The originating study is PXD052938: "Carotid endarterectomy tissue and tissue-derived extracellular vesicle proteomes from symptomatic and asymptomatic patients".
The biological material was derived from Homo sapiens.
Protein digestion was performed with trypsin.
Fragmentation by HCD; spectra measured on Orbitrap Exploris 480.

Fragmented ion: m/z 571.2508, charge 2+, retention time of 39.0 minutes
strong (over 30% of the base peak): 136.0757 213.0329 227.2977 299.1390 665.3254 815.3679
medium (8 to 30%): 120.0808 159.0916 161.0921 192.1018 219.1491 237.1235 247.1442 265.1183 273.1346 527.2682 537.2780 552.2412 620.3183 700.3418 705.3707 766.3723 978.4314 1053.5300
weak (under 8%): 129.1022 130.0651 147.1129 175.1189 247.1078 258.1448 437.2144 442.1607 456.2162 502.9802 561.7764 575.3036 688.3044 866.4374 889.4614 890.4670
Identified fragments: 175.1189 (y1); 537.2780 (y5); 700.3418 (y6); 815.3679 (y7); 978.4314 (y8); 442.1607 (b3); 299.1390 (a2); 120.0808 (immonium F); 136.0757 (immonium Y)
Peptide matches:
1) YYDYSGAFR: 99%
Modified residues: none
Monoisotopic mass: 1140.4876 Da
Precursor error: -0.5 ppm
Intensity explained: 38%
Backbone bonds with an ion: 5 of 8
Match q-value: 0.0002
Source protein: Melanotransferrin (MELTF, P08582)
Residues whose order the peaks leave open: S5-F8